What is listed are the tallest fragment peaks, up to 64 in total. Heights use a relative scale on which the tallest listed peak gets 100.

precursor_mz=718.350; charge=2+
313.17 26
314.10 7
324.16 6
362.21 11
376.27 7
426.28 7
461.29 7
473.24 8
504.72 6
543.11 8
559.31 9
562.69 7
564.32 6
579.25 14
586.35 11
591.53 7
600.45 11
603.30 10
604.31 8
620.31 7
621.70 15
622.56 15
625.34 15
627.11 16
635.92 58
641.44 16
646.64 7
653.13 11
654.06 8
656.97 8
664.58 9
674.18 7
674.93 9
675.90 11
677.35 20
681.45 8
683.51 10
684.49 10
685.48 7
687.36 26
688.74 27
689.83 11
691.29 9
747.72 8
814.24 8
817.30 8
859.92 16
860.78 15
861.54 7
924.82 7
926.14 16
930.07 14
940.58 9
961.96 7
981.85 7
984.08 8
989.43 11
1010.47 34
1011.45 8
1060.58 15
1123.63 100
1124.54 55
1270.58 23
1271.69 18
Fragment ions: 313.17 -> y2 +FF, 426.28 -> y3 +I, 989.43 -> y8, 1060.58 -> y9 +A, 376.27 -> b3 +DFL, 677.35 -> b6 +ADD, 814.24 -> b7 +H, 1010.47 -> b9 +PV, 1123.63 -> b10 +I, 1270.58 -> b11 +F, 635.92 -> b11^2, 1011.45 -> b9 isotope, 1124.54 -> b10 isotope, 1271.69 -> b11 isotope
Likeliest peptide: DFLADDHPVIFF
Confidence: almost certain
Other candidates: n/a
Explained intensity: 43%
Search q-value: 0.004
Protein: 2,3-bisphosphoglycerate-independent phosphoglycerate mutase (gpmI, Q5ZZU2)
Residues: 251-262
Observed mass: 1434.685 Da
Residues whose order the peaks leave open: D1-L3, P8-V9

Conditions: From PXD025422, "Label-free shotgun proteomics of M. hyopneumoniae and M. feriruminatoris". Organisms in this study: Mesomycoplasma hyopneumoniae 232 and Mycoplasma feriruminatoris. Sample conditions: strain: 232; material: cells; medium: Hayflick medium without glucose with 0.5% sodium pyruvate; time: 48 h growth. Digestion enzyme: trypsin. Fragmentation was carried out by CID, with LTQ Orbitrap Velos as the instrument. Fragments were measured at unit resolution, so match them within 0.5 m/z.